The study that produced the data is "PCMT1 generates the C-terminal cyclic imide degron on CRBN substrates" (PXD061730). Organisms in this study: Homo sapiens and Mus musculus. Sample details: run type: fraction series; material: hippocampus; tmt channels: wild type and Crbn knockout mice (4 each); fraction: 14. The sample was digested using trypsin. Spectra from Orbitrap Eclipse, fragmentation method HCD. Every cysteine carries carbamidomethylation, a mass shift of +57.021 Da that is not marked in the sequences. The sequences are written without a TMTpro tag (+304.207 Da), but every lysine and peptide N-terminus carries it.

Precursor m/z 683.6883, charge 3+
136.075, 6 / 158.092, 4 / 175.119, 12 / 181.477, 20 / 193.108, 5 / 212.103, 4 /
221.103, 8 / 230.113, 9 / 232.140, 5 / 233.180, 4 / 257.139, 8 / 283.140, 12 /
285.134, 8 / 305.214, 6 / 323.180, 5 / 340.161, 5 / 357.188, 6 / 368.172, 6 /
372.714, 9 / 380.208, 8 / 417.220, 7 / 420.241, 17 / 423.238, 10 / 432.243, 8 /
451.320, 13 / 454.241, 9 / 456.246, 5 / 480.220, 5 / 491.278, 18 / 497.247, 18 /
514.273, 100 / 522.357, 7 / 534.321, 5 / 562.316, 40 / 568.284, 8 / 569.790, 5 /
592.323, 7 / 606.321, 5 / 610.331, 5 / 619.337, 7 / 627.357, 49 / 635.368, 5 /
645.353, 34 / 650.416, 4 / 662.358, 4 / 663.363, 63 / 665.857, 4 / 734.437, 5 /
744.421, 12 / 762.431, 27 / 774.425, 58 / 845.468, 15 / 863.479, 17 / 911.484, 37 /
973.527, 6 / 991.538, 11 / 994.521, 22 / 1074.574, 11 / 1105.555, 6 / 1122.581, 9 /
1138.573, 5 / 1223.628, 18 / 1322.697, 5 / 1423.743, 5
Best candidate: DAATVTQM[Oxidation]HFLPGQGR
Confidence in the match: 99%
PTMs: oxidation on M8
Elemental formula: C82[13C]7H142N24[15N]2O27S
Monoisotopic mass: 2048.0434 Da
Error: -0.2 ppm
Matched intensity: 80%
Backbone bonds with an ion: 14 of 15
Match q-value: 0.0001
Protein match: Lethal(2) giant larvae protein homolog 1 (Llgl1, Q80Y17)
Location: 74-89
Taxon: Mus musculus
Measured neutral mass: 2048.043 Da
Residues the ladder does not order: G13-Q14
Fragment annotation:
- 158.092: y1-NH3
- 175.119: y1
- 212.103: int(TQ-H2O)
- 230.113: int(TQ)
- 232.140: y2
- 257.139: int(HF-CO)
- 283.140: int(PGQ)
- 285.134: int(HF)
- 305.214: cleaved tag
- 340.161: int(PGQG)
- 417.220: y4
- 420.241: b1
- 456.246: y8++
- 491.278: b2
- 497.247: y5-NH3
- 514.273: y5
- 534.321: a3
- 562.316: b3
- 610.331: y6-NH3
- 627.357: y6
- 635.368: a4
- 645.353: b4-H2O
- 662.358: p-CH4SO+++
- 663.363: b4
- 734.437: a5
- 744.421: b5-H2O
- 762.431: b5
- 774.425: y7
- 845.468: b6-H2O
- 863.479: b6
- 911.484: y8
- 973.527: b7-H2O
- 991.538: b7
- 994.521: y9-CH4SO
- 1074.574: b8-CH4SO
- 1122.581: y10-CH4SO
- 1138.573: b8
- 1223.628: y11-CH4SO
- 1322.697: y12-CH4SO
- 1423.743: y13-CH4SO